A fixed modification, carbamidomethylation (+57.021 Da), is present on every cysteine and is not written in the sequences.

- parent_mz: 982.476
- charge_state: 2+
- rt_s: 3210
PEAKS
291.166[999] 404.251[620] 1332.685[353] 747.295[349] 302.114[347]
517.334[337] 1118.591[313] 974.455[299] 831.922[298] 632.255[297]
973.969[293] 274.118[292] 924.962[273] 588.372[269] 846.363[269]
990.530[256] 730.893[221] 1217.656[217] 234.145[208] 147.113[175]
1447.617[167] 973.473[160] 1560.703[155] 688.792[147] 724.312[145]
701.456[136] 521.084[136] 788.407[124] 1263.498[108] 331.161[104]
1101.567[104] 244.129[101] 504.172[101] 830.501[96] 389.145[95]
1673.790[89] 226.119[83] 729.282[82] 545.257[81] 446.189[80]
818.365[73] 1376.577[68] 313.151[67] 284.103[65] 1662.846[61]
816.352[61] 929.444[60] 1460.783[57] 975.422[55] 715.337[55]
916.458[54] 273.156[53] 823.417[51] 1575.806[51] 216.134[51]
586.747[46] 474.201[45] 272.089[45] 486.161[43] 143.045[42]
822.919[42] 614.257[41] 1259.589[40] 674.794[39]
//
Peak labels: [(147.113, "y1"), (216.134, "y2-H2O"), (234.145, "y2"), (244.129, "int DK"), (273.156, "y3-H2O"), (274.118, "a2"), (284.103, "b2-H2O"), (291.166, "y3"), (302.114, "b2"), (313.151, "int SDK-H2O"), (331.161, "int SDK"), (389.145, "b3"), (404.251, "y4"), (446.189, "int SDKD"), (474.201, "int CELA"), (486.161, "b4-H2O"), (504.172, "b4"), (517.334, "y5"), (588.372, "y6"), (614.257, "b5-H2O"), (688.792, "b11++"), (701.456, "y7"), (724.312, "b12++"), (729.282, "b6-H2O"), (730.893, "y13++"), (747.295, "b6"), (788.407, "y14++"), (818.365, "a7"), (822.919, "y15-H2O++"), (823.417, "y15-NH3++"), (830.501, "y8"), (831.922, "y15++"), (846.363, "b7"), (924.962, "y16++"), (973.473, "p-H2O++"), (973.969, "p-NH3++"), (974.455, "p-NH3++ iso1"), (990.530, "y9"), (1101.567, "y10-NH3"), (1118.591, "y10"), (1217.656, "y11"), (1263.498, "b10"), (1332.685, "y12"), (1376.577, "b11"), (1447.617, "b12"), (1460.783, "y13"), (1560.703, "b13"), (1575.806, "y14"), (1662.846, "y15"), (1673.790, "b14")]
ID: DWSDKDVQCELALIGSK
Chance of being right: 0.99
Alternative assignments: n/a
Mods: only the fixed ones
Matched intensity: 89%
Backbone bonds with an ion: 16 of 16
Species: Photorhabdus laumondii
Measured neutral mass: 1962.937 Da

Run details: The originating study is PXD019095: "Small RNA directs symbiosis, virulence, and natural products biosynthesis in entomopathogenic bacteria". Species: Photorhabdus laumondii. Digestion of the proteins employed trypsin. Instrument used: Q Exactive.